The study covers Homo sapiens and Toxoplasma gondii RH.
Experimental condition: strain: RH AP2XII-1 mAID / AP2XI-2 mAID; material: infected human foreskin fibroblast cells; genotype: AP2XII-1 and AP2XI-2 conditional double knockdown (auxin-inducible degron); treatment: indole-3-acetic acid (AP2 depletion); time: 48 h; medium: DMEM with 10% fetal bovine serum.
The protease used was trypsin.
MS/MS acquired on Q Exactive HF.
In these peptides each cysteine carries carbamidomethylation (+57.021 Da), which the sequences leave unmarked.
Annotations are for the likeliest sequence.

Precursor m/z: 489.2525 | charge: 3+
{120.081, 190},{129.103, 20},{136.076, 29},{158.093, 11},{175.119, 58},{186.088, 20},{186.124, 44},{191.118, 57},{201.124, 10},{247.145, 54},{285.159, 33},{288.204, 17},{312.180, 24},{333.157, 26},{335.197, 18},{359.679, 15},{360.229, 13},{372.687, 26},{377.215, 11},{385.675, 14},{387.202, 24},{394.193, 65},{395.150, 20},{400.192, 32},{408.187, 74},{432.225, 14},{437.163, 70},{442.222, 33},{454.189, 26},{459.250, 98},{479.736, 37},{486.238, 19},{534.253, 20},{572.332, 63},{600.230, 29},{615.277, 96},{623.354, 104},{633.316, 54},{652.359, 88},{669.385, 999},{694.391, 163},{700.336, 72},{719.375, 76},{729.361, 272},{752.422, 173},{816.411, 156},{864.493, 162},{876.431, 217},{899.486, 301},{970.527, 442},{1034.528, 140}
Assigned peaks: y1 +R 175.119, y2 +H 312.180, y3 +F 459.250, y4 +L 572.332, y5 +P 669.385, y5^2 335.197, y6 +M[Oxidation] 816.411, y8 +AF 1034.528, b3 +FAN 333.157, b4 +V 432.225, y1-17 158.093, y3-17 442.222, y5-17 652.359, y6-64 752.422, y7-64 899.486, y8-64 970.527, b5-17 486.238, a2 191.118, internal AN 186.088, internal ANV 285.159, F immonium 120.081
Best candidate: FANVAFM[Oxidation]PLFHR
Certainty: 0.99
Theoretical neutral mass: 1464.7336 Da; Precursor error: +1.4 ppm; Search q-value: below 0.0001; Precursor neutral mass: 1464.736 Da; Order taken from the database: F1-N3, A5-F6